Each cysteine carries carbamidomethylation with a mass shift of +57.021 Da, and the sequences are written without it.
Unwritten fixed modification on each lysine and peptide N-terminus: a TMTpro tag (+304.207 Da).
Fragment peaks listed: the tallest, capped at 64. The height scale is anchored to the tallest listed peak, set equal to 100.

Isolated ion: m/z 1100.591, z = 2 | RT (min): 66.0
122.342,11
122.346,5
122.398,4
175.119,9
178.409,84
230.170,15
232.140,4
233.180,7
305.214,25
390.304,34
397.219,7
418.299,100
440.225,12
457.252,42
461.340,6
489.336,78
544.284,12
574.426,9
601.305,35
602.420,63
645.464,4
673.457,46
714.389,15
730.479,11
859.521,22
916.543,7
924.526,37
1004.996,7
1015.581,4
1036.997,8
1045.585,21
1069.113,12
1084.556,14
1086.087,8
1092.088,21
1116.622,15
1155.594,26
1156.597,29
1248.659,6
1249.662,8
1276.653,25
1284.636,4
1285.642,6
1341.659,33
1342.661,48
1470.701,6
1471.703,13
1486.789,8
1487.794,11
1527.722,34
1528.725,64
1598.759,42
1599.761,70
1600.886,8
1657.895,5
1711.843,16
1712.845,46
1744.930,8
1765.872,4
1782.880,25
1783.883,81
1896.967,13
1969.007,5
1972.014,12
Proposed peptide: LALAGEGEACPLLGSPGAGR (confidence 99%)
Mods: only the fixed ones
Formula: C88[13C]7H159N25[15N]2O30S
Theoretical neutral mass: 2199.1642 Da
Intensity explained: 69%
Backbone bonds with an ion: 16 of 19
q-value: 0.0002
From protein: Interleukin-17 receptor A (IL17RA, Q96F46)
Species: Homo sapiens
Precursor neutral mass: 2199.167 Da
Order not fixed by the main ion series: P11-L12, P16-A18
Annotated peaks:
mz,ion
175.12,y1
232.14,y2
457.25,y5
544.28,y6
601.31,y7
714.39,y8
924.53,y10
1084.56,y11
1155.59,y12
1284.64,y13
1341.66,y14
1470.70,y15
1527.72,y16
1598.76,y17
1711.84,y18
1782.88,y19
418.30,b1
489.34,b2
602.42,b3
673.46,b4
730.48,b5
859.52,b6
916.54,b7
1045.59,b8
1116.62,b9
1276.65,b10
1486.79,b12
440.23,y5-NH3
390.30,a1
461.34,a2
574.43,a3
645.46,a4
1248.66,a10
305.21,whole tag
1156.60,y12 isotope
1249.66,a10 isotope
1285.64,y13 isotope
1342.66,y14 isotope
1487.79,b12 isotope
1599.76,y17 isotope

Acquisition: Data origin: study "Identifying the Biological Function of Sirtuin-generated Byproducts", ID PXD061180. The sample material stems from Homo sapiens. Digestion was done with trypsin. The instrument was Orbitrap Fusion Lumos, and the fragmentation method was HCD.